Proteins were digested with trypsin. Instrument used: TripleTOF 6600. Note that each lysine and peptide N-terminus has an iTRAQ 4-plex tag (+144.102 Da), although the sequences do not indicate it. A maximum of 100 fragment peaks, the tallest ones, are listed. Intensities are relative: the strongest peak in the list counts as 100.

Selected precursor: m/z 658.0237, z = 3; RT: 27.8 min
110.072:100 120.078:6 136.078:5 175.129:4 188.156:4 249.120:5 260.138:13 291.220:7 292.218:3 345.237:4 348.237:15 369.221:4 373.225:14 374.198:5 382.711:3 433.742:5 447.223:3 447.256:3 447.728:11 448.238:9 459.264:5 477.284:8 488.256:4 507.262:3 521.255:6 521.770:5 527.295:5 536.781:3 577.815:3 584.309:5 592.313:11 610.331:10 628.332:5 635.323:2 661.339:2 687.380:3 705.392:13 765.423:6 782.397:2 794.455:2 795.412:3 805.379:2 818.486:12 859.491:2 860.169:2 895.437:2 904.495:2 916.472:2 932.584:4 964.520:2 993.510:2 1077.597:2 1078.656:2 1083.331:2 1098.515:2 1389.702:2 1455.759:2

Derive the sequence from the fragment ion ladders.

Since the precursor at m/z 658.0237 has charge 3+, its neutral mass is 1971.049 Da.

Start at 19.018 (water plus a proton) and follow the y series from the C-terminus:
y1 291.220: +272.202 = K(+144.10)
y2 348.237: +57.017 = G
y3 477.284: +129.047 = E
y4 592.313: +115.029 = D
y5 705.392: +113.079 = L/I
y6 818.486: +113.094 = L/I
y8 1078.656: +260.170 = a gap, perhaps F + L/I
Final y -> MH+: 893.40 = an unassigned stretch

b-ion series, N-terminus onward, starting at 1.007 (a proton):
b1 260.138: +259.131 = D with the terminal +144.10
b2 373.225: +113.087 = L/I
b4 527.295: +154.070 = a gap, perhaps G + P
b5 628.332: +101.037 = T

From b 628.332, y 1078.656 and the neutral mass: 266.08 = a gap, perhaps C + Y

Result: DL(154.070 Da)T(266.08 Da)(260.170 Da)LLDEGK, incomplete where a mass is shown. Mass does not tell L from I, so L stands for either.

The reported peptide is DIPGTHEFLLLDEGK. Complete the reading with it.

154.070 Da is PG, whose residues add up to 154.074.
266.08 Da is HE, whose residues add up to 266.102.
260.170 Da is FL, whose residues add up to 260.152.
Peptide mass: 1971.056 Da (calculated).

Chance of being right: 0.99
Interpreted peaks: [(110.072, "immonium H"), (260.138, "b1"), (291.220, "y1"), (292.218, "y1 M+1"), (345.237, "a2"), (348.237, "y2"), (369.221, "internal IPGT"), (373.225, "b2"), (374.198, "b6-H2O(2+)"), (447.728, "b7(2+)"), (459.264, "y3-H2O"), (477.284, "y3"), (521.255, "b8(2+)"), (527.295, "b4"), (577.815, "b9(2+)"), (592.313, "y4"), (610.331, "b5-H2O"), (628.332, "b5"), (687.380, "y5-H2O"), (705.392, "y5"), (765.423, "b6"), (818.486, "y6"), (1078.656, "y8")]